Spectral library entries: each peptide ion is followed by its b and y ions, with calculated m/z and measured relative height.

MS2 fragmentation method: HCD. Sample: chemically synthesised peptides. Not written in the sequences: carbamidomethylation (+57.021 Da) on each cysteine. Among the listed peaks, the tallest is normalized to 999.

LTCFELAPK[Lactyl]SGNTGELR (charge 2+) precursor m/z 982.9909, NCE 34
175.119 | 165 y1
215.139 | 79 b2
288.203 | 128 y2
375.170 | 36 b3
474.267 | 26 y4
565.794 | 30 y10^2
575.315 | 39 y5
689.358 | 16 y6
746.379 | 41 y7
774.872 | 41 b14^2
833.411 | 99 y8
1033.527 | 41 y9
1130.580 | 999 y10
1201.617 | 315 y11
1314.701 | 140 y12
1443.744 | 60 y13

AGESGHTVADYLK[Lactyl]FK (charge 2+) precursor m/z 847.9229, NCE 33
129.066 | 98 b2
147.113 | 691 y1
258.108 | 110 b3
294.181 | 999 y2
494.297 | 873 y3
539.221 | 593 b6
544.736 | 92 b11^2
607.381 | 193 y4
640.269 | 370 b7
647.346 | 210 y10^2
739.337 | 283 b8
770.445 | 376 y5
810.374 | 238 b9
812.404 | 193 y14^2
885.472 | 183 y6
925.401 | 430 b10
956.509 | 634 y7
1055.577 | 590 y8
1088.464 | 624 b11
1156.625 | 659 y9
1201.548 | 658 b12
1293.684 | 224 y10
1401.664 | 278 b13

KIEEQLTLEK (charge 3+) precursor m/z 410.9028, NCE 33
147.113 | 689 y1
195.123 | 25 y3^2
242.186 | 170 b2
245.647 | 31 y4^2
276.155 | 688 y2
371.229 | 251 b3
389.239 | 567 y3
490.287 | 999 y4
500.271 | 316 b4
603.371 | 257 y5
628.330 | 222 b5
741.414 | 39 b6
842.462 | 26 b7

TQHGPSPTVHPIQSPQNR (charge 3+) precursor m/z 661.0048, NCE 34
175.119 | 87 y1
230.114 | 80 b2
301.156 | 23 y5^2
367.172 | 177 b3
424.194 | 40 b4
470.254 | 170 y8^2
514.273 | 104 y4
521.757 | 41 b10^2
538.783 | 95 y9^2
601.305 | 189 y5
687.368 | 152 y12^2
729.364 | 279 y6
730.884 | 41 y13^2
734.371 | 36 b14^2
779.410 | 151 y14^2
807.921 | 346 y15^2
842.448 | 110 y7
876.450 | 230 y16^2
905.448 | 124 b9
939.501 | 999 y8
1042.506 | 84 b10
1076.560 | 207 y9
1373.728 | 33 y12

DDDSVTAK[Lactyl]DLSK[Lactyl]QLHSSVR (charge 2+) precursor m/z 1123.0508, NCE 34
175.119 | 354 y1
231.061 | 245 b2
274.187 | 226 y2
346.088 | 439 b3
361.219 | 249 y3
433.120 | 521 b4
448.251 | 999 y4
585.310 | 922 y5
633.236 | 320 b6
698.394 | 381 y6
826.453 | 282 y7
857.460 | 222 y14^2
1026.569 | 308 y8
1113.601 | 826 y9
1226.685 | 561 y10
1341.712 | 972 y11
1541.828 | 599 y12
1612.865 | 771 y13
1713.913 | 497 y14

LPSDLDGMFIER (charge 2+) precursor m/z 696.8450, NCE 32
175.119 | 980 y1
211.144 | 360 b2
298.176 | 187 b3
304.162 | 161 y2
413.203 | 280 b4
417.246 | 78 y3
434.205 | 9 y7^2
490.747 | 13 y8^2
526.287 | 87 b5
564.314 | 345 y4
640.303 | 999 y11^2
641.314 | 209 b6
695.354 | 60 y5
752.376 | 729 y6
829.376 | 61 b8
867.403 | 612 y7
980.487 | 244 y8
1089.529 | 15 b10
1095.514 | 332 y9
1182.546 | 843 y10
1279.599 | 119 y11